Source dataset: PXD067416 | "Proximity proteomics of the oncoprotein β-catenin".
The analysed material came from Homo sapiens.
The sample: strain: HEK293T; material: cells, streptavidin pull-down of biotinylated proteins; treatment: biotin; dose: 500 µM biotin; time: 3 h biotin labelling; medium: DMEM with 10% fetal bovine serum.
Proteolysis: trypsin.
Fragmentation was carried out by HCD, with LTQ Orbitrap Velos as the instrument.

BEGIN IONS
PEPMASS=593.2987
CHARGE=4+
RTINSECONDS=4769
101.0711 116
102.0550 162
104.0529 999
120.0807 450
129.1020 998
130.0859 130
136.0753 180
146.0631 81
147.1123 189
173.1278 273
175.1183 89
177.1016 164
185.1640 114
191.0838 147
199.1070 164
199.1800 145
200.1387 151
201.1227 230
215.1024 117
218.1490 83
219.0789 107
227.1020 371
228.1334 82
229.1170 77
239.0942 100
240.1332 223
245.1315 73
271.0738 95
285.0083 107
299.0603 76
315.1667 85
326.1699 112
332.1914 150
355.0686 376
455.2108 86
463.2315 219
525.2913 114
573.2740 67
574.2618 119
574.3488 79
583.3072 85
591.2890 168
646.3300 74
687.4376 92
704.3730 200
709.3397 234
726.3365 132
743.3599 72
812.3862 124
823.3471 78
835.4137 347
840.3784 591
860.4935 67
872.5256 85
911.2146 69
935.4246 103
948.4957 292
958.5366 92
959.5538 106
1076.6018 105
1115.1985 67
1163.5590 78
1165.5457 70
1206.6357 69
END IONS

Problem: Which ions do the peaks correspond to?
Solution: y1 at 147.1123, y2 at 218.1490, y3 at 332.1914, y4 at 463.2315, y5 at 591.2890, y6 at 704.3730, y7 at 835.4137, y8 at 948.4957, b2 at 219.0789, b6 at 726.3365, b7 at 840.3784, b10 at 1165.5457, y1-H2O at 129.1020, y1-NH3 at 130.0859, y2-H2O at 200.1387, y2-NH3 at 201.1227, y3-NH3 at 315.1667, y5-NH3 at 574.2618, b7-NH3 at 823.3471, a2 at 191.0838, a7 at 812.3862, int. PE-CO at 199.1070, int. PE at 227.1020, int. EV at 229.1170, int. LM at 245.1315, int. PEV at 326.1699, int. PEVE at 455.2108, int. PEVEK at 583.3072, immonium Q at 101.0711, immonium E at 102.0550, immonium M at 104.0529, immonium F at 120.0807

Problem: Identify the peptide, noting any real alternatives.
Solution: MSFRGFNPEVEKLMLQMNAK, almost certain

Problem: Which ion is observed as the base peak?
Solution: m/z 104.0529 is labelled immonium M, which refers to the immonium ion of methionine.

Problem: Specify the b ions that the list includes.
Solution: b2, b6, b7 and b10.